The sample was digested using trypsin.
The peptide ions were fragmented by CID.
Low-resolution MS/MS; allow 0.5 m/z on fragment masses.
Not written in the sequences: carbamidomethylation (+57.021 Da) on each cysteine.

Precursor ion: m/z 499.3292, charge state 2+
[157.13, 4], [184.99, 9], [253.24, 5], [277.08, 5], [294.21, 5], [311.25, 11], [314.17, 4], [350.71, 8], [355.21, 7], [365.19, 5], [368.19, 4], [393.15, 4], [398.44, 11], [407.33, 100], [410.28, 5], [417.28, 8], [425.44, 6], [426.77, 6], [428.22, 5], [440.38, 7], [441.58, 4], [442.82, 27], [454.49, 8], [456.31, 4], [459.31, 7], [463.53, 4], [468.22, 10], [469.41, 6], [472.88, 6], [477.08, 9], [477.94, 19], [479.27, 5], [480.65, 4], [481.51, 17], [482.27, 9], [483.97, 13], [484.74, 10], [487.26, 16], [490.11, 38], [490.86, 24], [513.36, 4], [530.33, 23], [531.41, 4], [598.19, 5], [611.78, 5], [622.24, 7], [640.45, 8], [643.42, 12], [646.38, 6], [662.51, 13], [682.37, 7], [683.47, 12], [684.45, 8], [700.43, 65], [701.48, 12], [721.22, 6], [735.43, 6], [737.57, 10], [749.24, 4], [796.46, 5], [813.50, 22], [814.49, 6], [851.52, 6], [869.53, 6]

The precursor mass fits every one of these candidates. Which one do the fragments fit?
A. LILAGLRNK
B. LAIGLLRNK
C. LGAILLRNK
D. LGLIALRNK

Best fit: B
Tally of matched b and y ions: 8 for A, 14 for B, 9 for C and 7 for D.

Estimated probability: 99%
Labelled peaks:
417.28 → y3+
530.33 → y4+
643.42 → y5+
700.43 → y6+
350.71 → y6++
813.50 → y7+
407.33 → y7++
442.82 → y8++
184.99 → b2+
355.21 → b4+
468.22 → b5+
737.57 → b7+
851.52 → b8+
513.36 → y4-NH3+
683.47 → y6-NH3+
796.46 → y7-NH3+
157.13 → a2+
490.11 → prec-H2O++
531.41 → y4+ isotope
701.48 → y6+ isotope
814.49 → y7+ isotope